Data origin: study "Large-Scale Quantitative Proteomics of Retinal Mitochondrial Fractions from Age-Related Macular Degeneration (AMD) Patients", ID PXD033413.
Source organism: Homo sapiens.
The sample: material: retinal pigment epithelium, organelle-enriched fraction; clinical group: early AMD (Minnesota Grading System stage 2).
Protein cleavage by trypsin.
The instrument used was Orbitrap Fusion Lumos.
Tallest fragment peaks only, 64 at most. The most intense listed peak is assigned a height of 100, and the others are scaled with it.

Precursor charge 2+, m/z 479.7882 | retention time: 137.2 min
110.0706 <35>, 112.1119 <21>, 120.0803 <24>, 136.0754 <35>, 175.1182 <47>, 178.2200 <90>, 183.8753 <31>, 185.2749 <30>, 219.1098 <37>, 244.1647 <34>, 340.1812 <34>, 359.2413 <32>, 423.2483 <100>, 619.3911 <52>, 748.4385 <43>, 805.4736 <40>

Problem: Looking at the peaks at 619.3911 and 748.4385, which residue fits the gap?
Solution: It works out to 129.0474, which fits glutamate (E) (residue mass 129.0426).

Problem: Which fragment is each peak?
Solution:
  120.0803 imm F
  175.1182 y1
  340.1812 b3
  423.2483 y7++
  619.3911 y5
  748.4385 y6

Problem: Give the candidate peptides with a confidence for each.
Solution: LPEALLFR - 0.99

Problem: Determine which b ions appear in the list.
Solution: b3.

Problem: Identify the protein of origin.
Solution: Isoform 6 of Acyl-CoA-binding protein (DBI, P07108-6), residues 73 to 80.